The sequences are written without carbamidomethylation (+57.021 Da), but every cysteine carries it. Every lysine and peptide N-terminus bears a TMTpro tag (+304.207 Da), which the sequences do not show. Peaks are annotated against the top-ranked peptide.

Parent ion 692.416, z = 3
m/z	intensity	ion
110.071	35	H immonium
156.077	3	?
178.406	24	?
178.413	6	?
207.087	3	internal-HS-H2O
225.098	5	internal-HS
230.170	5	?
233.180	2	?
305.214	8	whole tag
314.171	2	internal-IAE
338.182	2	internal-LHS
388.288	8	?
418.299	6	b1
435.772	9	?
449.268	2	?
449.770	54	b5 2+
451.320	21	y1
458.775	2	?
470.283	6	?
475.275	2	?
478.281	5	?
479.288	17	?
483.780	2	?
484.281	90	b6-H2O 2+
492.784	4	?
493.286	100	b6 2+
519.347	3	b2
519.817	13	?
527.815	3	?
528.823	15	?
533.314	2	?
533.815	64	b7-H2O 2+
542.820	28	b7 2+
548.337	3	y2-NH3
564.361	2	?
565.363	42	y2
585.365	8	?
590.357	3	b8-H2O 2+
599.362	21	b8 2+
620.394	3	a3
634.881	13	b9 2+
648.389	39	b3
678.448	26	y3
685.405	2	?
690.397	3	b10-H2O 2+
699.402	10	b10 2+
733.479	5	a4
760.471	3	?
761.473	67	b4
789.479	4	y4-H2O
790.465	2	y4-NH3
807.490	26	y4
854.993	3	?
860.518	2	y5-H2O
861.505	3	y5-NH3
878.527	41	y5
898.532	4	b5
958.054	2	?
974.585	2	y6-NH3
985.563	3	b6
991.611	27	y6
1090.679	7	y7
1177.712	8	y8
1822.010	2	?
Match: ITELHSVIAELNK (0.99)
Monoisotopic mass: 2074.2283 Da
Intensity explained: 84%
Bond coverage: 12 of 12
Precursor neutral mass: 2074.226 Da
Residues whose order the peaks leave open: none

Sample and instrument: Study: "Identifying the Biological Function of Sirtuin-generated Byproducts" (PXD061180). The analysed material came from Homo sapiens. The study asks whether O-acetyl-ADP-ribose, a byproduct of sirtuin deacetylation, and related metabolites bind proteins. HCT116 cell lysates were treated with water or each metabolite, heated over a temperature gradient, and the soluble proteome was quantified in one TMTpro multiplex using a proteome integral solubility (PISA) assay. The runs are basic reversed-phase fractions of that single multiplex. Conditions of this sample: strain: HCT116; material: cell lysate; extract: soluble fraction after 48-58 °C heat gradient; multiplexed treatments: water control, O-acetyl-ADP-ribose, ADP-ribose, nicotinamide, NAD, AMP (1 mM each). Proteolysis: trypsin. Fragment spectra were generated by HCD and measured on Orbitrap Fusion Lumos.